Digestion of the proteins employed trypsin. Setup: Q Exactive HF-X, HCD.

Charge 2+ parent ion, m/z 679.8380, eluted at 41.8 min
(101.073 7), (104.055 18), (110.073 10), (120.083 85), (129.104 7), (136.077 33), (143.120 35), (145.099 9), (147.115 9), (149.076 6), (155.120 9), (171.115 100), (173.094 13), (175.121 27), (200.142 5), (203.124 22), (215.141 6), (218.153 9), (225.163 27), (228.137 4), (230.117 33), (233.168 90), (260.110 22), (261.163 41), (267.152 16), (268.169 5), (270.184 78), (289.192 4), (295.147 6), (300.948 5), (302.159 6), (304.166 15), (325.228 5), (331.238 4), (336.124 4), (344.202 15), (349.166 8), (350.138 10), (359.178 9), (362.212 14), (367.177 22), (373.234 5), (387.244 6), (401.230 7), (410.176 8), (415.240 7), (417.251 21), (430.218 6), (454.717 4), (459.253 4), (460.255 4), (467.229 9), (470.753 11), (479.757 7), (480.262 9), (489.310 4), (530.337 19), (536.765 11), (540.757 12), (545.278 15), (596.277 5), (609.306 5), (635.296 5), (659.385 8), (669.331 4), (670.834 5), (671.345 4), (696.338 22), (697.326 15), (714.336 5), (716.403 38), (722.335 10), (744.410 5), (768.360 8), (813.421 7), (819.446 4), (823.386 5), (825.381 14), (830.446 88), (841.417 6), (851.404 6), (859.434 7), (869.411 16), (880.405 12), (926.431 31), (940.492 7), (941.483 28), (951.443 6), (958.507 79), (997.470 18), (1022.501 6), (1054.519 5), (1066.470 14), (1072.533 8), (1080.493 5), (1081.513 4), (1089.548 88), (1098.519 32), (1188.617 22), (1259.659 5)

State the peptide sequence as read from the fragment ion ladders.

The 2+ precursor at m/z 679.8380 corresponds to a neutral mass of 1357.661 Da.

y series, read from the C-terminus, beginning at water plus a proton (19.018):
y2 230.117: +211.099 = possibly N + P (order not shown)
y3 367.177: +137.060 = H
y4 480.262: +113.085 = L/I
y5 609.306: +129.044 = E
y6 696.338: +87.032 = S
y7 825.381: +129.043 = E
y8 926.431: +101.050 = T
y9 997.470: +71.039 = A
y10 1098.519: +101.049 = T
Remainder from the last y ion to MH+: 260.15 = possibly F + L/I (order not shown)

b series, N-terminal end first, starting from the mass of a proton (1.007):
b2 261.163: +260.156 = possibly F + L/I (order not shown)
b3 362.212: +101.049 = T

Result: [260.156]TATESELH[211.099], incomplete where a mass is shown. Mass does not tell L from I, so L stands for either.

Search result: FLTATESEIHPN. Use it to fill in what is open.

260.156 Da is FL, whose residues add up to 260.152.
211.099 Da is PN, whose residues add up to 211.096.
Peptide mass: 1357.651 Da (calculated).

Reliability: 0.99
Assigned peaks: 230.117 (y2), 367.177 (y3), 480.262 (y4), 609.306 (y5), 696.338 (y6), 825.381 (y7), 926.431 (y8), 997.470 (y9), 1098.519 (y10), 261.163 (b2), 362.212 (b3), 349.166 (y3-18), 454.717 (y8-18^2+), 540.757 (y10-18^2+), 344.202 (b3-18), 415.240 (b4-18), 233.168 (a2), 670.834 (prec-18^2+), 467.229 (internal SEIH), 110.073 (Imm-H), 120.083 (Imm-F)